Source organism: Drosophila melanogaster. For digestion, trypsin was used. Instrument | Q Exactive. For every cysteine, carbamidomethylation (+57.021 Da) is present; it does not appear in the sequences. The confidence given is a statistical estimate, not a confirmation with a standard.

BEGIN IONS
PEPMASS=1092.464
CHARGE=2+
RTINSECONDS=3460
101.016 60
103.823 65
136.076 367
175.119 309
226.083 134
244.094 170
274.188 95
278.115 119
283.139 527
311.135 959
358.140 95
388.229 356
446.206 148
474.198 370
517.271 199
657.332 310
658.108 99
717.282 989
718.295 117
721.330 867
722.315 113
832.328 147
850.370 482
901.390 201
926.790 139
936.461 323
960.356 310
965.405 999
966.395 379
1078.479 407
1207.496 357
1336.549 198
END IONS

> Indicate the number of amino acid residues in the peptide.
The peptide has 19 residues.

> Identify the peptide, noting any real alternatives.
QGAAYNENEELDEGM(ox)ENVR (0.99)

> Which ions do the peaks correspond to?
ion	m/z
y8	965.405
b7-17	717.282
b4-17	311.135
y6	721.330
y7	850.370
y9	1078.479
b5-17	474.198
Y immonium	136.076
y3	388.229
y6-64	657.332
b9-17	960.356
y1	175.119
y4	517.271
y11	1336.549
internal NE	244.094
internal NE-18	226.083
internal YN	278.115
y2	274.188

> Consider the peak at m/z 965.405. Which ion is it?
The ion y8 accounts for m/z 965.405: the last 8 residues (DEGMENVR), charge 1+.

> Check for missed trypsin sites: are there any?
None present.